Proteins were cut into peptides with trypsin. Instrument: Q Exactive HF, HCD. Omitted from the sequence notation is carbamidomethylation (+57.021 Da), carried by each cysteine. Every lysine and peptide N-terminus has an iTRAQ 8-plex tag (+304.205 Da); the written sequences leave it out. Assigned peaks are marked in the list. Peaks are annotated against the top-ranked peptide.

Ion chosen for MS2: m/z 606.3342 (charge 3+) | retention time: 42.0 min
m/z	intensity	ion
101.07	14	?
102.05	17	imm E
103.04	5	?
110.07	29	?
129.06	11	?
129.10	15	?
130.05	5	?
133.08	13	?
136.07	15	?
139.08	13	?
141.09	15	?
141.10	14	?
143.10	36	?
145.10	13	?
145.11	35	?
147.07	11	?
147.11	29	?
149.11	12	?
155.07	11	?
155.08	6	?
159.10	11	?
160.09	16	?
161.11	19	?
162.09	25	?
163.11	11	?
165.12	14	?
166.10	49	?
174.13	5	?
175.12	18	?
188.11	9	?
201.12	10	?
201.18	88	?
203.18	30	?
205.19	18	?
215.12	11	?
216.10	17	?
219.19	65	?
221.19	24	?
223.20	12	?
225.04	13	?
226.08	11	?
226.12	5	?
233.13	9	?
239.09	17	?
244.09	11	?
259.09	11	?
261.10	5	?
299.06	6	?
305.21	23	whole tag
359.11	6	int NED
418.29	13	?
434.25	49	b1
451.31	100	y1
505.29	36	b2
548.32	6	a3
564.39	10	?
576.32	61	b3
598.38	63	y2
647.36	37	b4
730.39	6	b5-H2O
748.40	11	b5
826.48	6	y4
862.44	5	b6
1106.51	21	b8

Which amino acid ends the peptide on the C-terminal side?
K, lysine.

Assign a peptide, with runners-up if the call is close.
EAAATNEDIFK
Certainty: 99%

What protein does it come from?
Reticulon-like protein (Rtnl1, E1JHT6), residues 11 to 21.

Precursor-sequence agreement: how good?
The mass error is -1.1 ppm, as the calculated m/z is 606.3349.

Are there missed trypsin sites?
Missed cleavages: none.